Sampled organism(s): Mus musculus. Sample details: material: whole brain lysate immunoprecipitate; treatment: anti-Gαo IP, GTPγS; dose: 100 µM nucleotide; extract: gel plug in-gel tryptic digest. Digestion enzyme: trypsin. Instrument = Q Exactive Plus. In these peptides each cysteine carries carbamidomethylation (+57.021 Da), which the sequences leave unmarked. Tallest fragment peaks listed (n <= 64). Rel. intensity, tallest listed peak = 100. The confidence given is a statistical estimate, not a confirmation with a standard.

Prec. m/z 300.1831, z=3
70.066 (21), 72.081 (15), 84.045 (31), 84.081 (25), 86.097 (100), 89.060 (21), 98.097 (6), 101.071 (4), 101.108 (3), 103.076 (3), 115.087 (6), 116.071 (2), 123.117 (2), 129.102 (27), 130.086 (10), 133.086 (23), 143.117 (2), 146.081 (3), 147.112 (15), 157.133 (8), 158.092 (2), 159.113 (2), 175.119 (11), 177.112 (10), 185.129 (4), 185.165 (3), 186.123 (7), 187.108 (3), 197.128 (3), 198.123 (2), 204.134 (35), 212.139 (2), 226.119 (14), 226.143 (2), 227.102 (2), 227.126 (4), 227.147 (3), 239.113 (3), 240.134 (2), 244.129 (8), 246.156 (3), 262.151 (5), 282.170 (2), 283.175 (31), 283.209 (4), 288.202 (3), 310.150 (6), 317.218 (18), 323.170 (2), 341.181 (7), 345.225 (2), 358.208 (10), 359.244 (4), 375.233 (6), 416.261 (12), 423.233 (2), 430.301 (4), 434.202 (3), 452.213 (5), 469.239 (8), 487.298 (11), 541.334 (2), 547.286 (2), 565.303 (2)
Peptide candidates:
#1 KDPQLLGK | near certain
Modified residues: none; Formula: C40H71N11O12; Error: -1.0 ppm; Matched intensity: 59%; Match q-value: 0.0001; Protein: G protein-regulated inducer of neurite outgrowth 1 (Gprin1, Q3UNH4); Position in protein: 303-310; Taxon: Mus musculus; Observed mass: 897.527 Da
Marked peaks: imm(L/I) = 86.097 | y2 = 204.134 | imm(Q-NH3) = 84.045 | y1-H2O = 129.102 | imm(K-NH3) = 84.081 | imm(P) = 70.066 | y3 = 317.218 | y1 = 147.112 | b2-H2O = 226.119 | y1-NH3 = 130.086 | b2 = 244.129 | b4 = 469.239 | y2-H2O = 186.123 | b3 = 341.181 | b4-NH3 = 452.213 | imm(Q) = 101.071 | y4 = 430.301 | y2-NH3 = 187.108 | a1 = 101.108 | b5-NH3 = 565.303 | b2-NH3 = 227.102 | y5-NH3 = 541.334 | b3-H2O = 323.170 | y3++ = 159.113